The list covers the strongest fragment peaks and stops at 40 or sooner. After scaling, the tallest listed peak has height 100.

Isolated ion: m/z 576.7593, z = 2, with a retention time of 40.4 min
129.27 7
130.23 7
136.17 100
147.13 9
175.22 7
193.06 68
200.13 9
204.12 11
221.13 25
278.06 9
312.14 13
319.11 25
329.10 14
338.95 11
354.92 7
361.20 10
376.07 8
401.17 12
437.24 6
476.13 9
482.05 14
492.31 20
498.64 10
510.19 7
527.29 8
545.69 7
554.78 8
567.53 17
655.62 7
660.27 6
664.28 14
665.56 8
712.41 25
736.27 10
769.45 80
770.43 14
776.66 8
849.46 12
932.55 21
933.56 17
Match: GYYGGYYGPR
ID confidence: firm
Modifications: none; Molecular formula: C55H69N13O15; Mass error: +0.4 ppm; Cleavages seen: 5 of 9; Residues whose order the peaks leave open: G1-Y2, G5-Y6, Y7-P9
Peaks accounted for: 136.17 = Imm-Y; 175.22 = y1; 193.06 = a2; 204.12 = b2-NH3; 221.13 = b2; 312.14 = y3-NH3; 492.31 = y4; 712.41 = y6; 769.45 = y7; 770.43 = y7 isotope; 932.55 = y8

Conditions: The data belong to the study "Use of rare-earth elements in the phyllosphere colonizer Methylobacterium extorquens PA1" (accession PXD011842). The sample is from Methylorubrum extorquens PA1. Conditions of this sample: strain: PA1; material: bacterial cells; setting: in planta (Arabidopsis thaliana phyllosphere). Proteins were cut into peptides with trypsin. Instrument and fragmentation method: Orbitrap Fusion, HCD. MS2 resolution: low (0.5 m/z tolerance).